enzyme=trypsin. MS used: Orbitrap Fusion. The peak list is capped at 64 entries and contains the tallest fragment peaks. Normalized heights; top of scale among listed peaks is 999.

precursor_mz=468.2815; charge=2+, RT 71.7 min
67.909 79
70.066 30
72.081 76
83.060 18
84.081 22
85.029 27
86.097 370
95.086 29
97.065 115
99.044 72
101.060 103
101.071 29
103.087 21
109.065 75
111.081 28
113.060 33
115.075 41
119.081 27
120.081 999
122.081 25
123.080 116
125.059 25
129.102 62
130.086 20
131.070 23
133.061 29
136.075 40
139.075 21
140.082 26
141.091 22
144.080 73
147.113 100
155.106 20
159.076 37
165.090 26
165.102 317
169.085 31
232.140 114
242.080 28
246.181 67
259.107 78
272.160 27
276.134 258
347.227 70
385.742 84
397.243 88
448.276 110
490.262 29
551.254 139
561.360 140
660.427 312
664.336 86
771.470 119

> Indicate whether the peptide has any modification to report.
Modifications to report: none.

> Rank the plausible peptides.
FQVLTTVK
Assignment confidence: secure, 99%

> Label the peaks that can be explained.
72.081 (imm V), 84.081 (imm K-NH3), 86.097 (imm L/I), 101.071 (imm Q), 120.081 (imm F), 129.102 (y1-H2O), 130.086 (y1-NH3), 147.113 (y1), 246.181 (y2), 259.107 (b2-NH3), 276.134 (b2), 347.227 (y3), 385.742 (y7-H2O++), 448.276 (y4), 561.360 (y5), 660.427 (y6)

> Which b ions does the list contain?
b2.

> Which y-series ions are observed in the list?
y1, y2, y3, y4, y5 and y6.

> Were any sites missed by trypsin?
It has none.